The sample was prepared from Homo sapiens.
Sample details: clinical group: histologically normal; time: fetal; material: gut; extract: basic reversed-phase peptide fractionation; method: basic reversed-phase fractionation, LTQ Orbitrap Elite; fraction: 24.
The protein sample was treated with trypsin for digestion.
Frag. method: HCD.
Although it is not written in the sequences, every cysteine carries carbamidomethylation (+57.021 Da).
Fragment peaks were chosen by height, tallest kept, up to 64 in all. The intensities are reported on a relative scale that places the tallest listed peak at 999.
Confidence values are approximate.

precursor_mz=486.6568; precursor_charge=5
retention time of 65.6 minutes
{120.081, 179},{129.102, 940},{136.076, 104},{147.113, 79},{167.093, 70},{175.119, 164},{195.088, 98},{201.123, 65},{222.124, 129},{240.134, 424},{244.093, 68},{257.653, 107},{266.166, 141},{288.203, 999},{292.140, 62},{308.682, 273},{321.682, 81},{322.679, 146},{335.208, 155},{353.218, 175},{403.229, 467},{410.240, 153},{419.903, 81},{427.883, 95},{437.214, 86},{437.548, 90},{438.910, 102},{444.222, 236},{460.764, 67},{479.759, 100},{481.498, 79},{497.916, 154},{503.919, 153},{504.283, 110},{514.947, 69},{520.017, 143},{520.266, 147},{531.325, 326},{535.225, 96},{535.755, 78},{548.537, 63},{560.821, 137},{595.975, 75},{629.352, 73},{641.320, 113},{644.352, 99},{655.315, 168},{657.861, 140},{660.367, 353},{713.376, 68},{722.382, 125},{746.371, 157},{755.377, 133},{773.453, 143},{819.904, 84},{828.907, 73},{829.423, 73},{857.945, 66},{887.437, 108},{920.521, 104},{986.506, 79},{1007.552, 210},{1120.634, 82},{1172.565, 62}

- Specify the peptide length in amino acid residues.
  22 residues in total.

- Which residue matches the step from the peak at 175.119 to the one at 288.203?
  The observed gap, 113.084, agrees with the residue mass of leucine or isoleucine (L/I), 113.084.

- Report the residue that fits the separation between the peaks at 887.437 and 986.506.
  Difference 99.069, in line with valine (V) (residue mass 99.068).

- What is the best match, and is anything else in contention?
  [-17.0265]-QKLGPHAGDVEGHLSFLEKDLR
Confidence in the match: very strong
Other contenders: nothing close

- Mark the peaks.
  120.081 immonium F, 167.093 GH-CO internal, 175.119 y1, 195.088 GH internal, 201.123 LS internal, 222.124 b2-H2O, 240.134 b2, 244.093 AGD internal, 257.653 y4-NH3++, 266.166 y4++, 288.203 y2, 292.140 GPH internal, 321.682 y5-H2O++, 322.679 b6++, 335.208 b3-H2O, 353.218 b3, 403.229 y3, 410.240 b4, 419.903 y10+++, 437.214 b13+++, 437.548 b13+++ isotope, 438.910 y11+++, 444.222 b9++, 460.764 y7++, 503.919 b15+++, 504.283 y8++, 514.947 y13+++, 531.325 y4, 560.821 y9++, 595.975 y16+++, 629.352 y10++, 644.352 b6, 655.315 b13++, 657.861 y11++, 660.367 y5, 713.376 y12-H2O++, 722.382 y12++, 746.371 b15-H2O++, 755.377 b15++, 773.453 y6, 819.904 b16-H2O++, 828.907 b16++, 829.423 y14++, 857.945 y15++, 887.437 b9, 920.521 y7, 986.506 b10, 1007.552 y8, 1120.634 y9, 1172.565 b12

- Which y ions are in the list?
  y1, y2, y3, y4, y5, y6, y7, y8, y9, y10, y11, y12, y13, y14, y15 and y16.

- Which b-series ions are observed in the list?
  b2, b3, b4, b6, b9, b10, b12, b13, b15 and b16.